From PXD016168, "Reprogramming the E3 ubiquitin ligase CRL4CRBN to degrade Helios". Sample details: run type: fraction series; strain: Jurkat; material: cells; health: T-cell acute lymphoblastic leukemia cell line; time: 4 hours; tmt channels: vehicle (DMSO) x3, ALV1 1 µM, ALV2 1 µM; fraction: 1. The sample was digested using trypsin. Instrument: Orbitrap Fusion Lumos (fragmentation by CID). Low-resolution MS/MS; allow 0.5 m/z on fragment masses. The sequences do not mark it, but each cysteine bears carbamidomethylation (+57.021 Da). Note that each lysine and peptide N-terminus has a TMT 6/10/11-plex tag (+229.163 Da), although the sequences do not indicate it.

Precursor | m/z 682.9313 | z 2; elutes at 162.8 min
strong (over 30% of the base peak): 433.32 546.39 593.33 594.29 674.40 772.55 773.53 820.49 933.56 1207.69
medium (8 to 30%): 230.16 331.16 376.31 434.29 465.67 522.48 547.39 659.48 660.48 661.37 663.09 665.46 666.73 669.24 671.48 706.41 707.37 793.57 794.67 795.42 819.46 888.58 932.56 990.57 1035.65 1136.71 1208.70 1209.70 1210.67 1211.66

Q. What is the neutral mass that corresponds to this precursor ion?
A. By the relation M = (m/z − 1.00728) × 2, M is 1363.848 Da.

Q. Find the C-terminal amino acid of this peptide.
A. Residue: lysine (K).

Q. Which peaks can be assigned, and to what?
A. 376.31 y1; 433.32 y2; 546.39 y3; 659.48 y4; 772.55 y5; 331.16 b1; 593.33 b3; 706.41 b4; 819.46 b5; 932.56 b6; 674.40 prec-18^2; 434.29 y2 M+1

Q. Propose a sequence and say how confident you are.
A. TFDLLIGK, probability 99%

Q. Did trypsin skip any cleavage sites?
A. No site was missed.

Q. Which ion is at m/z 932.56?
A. Assignment for m/z 932.56: b6, i.e. the first 6 residues (TFDLLI), charge 1+.